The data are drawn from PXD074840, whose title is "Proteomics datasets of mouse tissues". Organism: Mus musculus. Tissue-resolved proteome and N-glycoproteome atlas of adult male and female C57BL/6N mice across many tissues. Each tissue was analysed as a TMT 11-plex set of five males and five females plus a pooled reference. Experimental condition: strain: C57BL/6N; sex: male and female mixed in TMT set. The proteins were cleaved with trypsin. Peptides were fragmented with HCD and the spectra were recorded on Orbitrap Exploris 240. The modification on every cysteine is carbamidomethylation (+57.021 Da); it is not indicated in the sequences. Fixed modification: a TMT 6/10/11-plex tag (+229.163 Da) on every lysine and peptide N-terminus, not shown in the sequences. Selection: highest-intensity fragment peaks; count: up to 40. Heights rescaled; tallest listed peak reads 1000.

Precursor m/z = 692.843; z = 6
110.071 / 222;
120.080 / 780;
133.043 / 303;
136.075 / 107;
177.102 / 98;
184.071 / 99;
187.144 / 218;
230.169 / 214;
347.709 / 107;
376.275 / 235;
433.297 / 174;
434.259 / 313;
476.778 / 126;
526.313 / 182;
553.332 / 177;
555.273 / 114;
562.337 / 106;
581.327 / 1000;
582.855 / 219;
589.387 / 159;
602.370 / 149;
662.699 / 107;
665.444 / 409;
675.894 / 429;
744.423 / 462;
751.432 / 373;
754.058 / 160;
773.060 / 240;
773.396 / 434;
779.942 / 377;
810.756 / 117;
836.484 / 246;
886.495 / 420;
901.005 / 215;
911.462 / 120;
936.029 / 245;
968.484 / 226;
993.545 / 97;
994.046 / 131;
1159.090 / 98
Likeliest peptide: GFFLGCGFNSAGM(ox)MLGGGCGQELAHWIVHGRPEK [50%] / GFFLGCGFNSAGMM(ox)LGGGCGQELAHWIVHGRPEK [50%]
Localization is not certain.
Organism: Mus musculus
Fragment assignments (best match):
- 376.275: y1 +K
- 602.370: y3 +PE
- 476.778: y6^2 +HGR
- 526.313: y7^2 +V
- 582.855: y8^2 +I
- 675.894: y9^2 +W
- 744.423: y10^2 +H
- 779.942: y11^2 +A
- 836.484: y12^2 +L
- 901.005: y13^2 +E
- 993.545: y15^2 +GQ
- 662.699: y15^3
- 754.058: y18^3 +GGC
- 1159.090: y19^2 +G
- 773.060: y19^3
- 810.756: y20^3 +L
- 434.259: b2 +GF
- 581.327: b3 +F
- 751.432: b5 +LG
- 911.462: b6 +C
- 968.484: b7 +G
- 553.332: a3
- 110.071: Imm-H
- 120.080: Imm-F
- 133.043: Imm-C(cam)
- 230.169: whole tag
- 773.396: y19^3 isotope
- 994.046: y15^2 isotope